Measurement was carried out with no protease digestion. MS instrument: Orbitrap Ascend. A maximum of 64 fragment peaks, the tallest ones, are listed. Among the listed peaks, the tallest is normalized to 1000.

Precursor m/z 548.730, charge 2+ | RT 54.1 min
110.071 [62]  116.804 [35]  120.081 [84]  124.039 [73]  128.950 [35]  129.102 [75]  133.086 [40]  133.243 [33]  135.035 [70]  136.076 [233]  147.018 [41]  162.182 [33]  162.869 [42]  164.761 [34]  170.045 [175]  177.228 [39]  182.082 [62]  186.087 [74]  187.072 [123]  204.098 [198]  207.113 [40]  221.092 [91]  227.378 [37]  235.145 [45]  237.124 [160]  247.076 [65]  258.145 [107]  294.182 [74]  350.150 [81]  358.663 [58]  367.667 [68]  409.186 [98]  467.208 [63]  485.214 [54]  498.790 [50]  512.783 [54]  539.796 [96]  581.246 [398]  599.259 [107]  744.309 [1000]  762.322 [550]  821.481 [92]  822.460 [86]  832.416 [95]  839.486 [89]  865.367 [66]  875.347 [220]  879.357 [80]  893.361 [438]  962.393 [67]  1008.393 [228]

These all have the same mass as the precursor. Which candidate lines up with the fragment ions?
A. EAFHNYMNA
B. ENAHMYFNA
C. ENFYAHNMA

A, namely EAFHNYMNA. Looking at matched b and y ions, we get 5 for A, 2 for B and 2 for C.

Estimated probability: 98%
Assigned peaks:
110.071 imm(H)
120.081 imm(F)
136.076 imm(Y)
186.087 y2-H2O
187.072 y2-NH3
204.098 y2
467.208 b4-H2O
485.214 b4
581.246 b5-H2O
599.259 b5
744.309 b6-H2O
762.322 b6
865.367 a7
875.347 b7-H2O
893.361 b7